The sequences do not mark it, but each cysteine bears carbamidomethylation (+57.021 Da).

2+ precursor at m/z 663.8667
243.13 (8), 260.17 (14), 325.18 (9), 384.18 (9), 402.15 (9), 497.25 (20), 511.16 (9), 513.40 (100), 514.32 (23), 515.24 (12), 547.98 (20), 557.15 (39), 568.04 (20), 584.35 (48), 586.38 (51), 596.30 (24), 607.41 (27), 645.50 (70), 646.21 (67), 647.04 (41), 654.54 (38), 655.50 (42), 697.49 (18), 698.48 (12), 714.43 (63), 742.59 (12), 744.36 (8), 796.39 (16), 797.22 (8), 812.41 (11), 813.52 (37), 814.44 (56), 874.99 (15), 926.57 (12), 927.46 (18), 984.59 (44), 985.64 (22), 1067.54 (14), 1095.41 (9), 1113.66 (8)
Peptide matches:
- LQESGEVQLPVK	90%
Mods: none; Elemental formula: C58H99N15O20; Calculated monoisotopic mass: 1325.7191 Da; Observed mass: 1325.719 Da
Fragment assignments: 584.35 = y5; 812.41 = y7; 607.41 = y11 2+; 984.59 = b9; 325.18 = y3-H2O; 1067.54 = y10-H2O; 497.25 = b5-H2O; 654.54 = p-H2O 2+; 985.64 = b9 iso1

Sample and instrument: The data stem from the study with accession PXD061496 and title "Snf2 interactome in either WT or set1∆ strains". The sample derives from Saccharomyces cerevisiae. Recorded for this sample: material: Snf2-GFP affinity purification; extract: GFP nanobody pull-down, in-gel trypsin digest. The protease used was trypsin. Spectra from Orbitrap Fusion. Low-resolution MS/MS; allow 0.5 m/z on fragment masses.